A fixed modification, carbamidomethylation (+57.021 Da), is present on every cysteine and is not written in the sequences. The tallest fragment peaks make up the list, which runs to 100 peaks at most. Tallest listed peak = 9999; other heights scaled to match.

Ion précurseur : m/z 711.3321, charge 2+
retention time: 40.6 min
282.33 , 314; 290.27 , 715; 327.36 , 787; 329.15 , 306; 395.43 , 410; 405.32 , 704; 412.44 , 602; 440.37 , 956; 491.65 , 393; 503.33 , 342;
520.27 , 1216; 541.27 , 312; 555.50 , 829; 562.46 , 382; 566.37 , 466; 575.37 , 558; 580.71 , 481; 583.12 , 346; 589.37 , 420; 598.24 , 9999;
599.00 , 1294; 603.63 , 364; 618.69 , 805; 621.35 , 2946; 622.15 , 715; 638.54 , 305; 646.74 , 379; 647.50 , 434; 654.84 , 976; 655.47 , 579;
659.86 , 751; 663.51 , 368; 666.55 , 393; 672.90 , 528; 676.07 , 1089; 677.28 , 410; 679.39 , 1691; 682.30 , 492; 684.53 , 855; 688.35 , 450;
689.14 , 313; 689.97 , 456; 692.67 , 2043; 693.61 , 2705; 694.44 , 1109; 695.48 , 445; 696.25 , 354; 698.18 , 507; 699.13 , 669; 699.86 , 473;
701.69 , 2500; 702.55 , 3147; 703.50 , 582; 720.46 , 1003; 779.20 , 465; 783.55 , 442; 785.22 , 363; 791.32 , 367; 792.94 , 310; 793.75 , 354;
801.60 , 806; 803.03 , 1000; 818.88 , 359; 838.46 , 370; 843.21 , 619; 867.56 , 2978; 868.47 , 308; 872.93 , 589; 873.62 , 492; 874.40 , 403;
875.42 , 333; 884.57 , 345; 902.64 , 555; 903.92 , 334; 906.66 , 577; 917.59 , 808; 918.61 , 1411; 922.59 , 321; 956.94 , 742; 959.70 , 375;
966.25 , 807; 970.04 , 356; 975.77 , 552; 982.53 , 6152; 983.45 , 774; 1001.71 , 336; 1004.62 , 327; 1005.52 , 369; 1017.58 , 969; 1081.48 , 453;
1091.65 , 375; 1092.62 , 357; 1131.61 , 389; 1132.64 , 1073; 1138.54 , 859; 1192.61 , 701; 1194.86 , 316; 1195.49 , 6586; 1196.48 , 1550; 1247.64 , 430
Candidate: LIGGVDM(+15.99)VTDDDR
Probability correct: 99%
Close rivals: none
PTMs: oxidation on M7 | Chemical formula: C57H96N16O24S | Monoisotopic mass: 1420.6504 Da | Mass error: -0.5 ppm | Explained intensity: 53% | Source protein: Fatty acid synthase (Fasn, P19096) | Residues: 26-38 | Measured neutral mass: 1420.650 Da | Residues whose order the peaks leave open: none
Annotated peaks:
598.24,y11++
1195.49,y11
982.53,y8
702.55,p-H2O++
867.56,y7
621.35,y5
1196.48,y11 isotope
520.27,y4
1132.64,b11
720.46,y6
654.84,y12++
1017.58,b10
440.37,b5
1138.54,y10
684.53,b7-H2O
555.50,b6
801.60,b8
983.45,y8 isotope
290.27,y2
622.15,y5 isotope
405.32,y3
412.44,a5
902.64,b9
1081.48,y9
783.55,b8-H2O
1247.64,b12
884.57,b9-H2O
868.47,y7 isotope

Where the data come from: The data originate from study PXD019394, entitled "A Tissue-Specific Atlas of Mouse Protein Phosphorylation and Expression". Sample species: Mus musculus. Conditions of this sample: run type: fraction series; material: brain; extract: whole proteome, in-gel tryptic digest; fraction: 2. Proteins were digested with trypsin. Spectra were recorded on LTQ Orbitrap using CID fragmentation. Expect fragment mass errors of up to 0.5 m/z.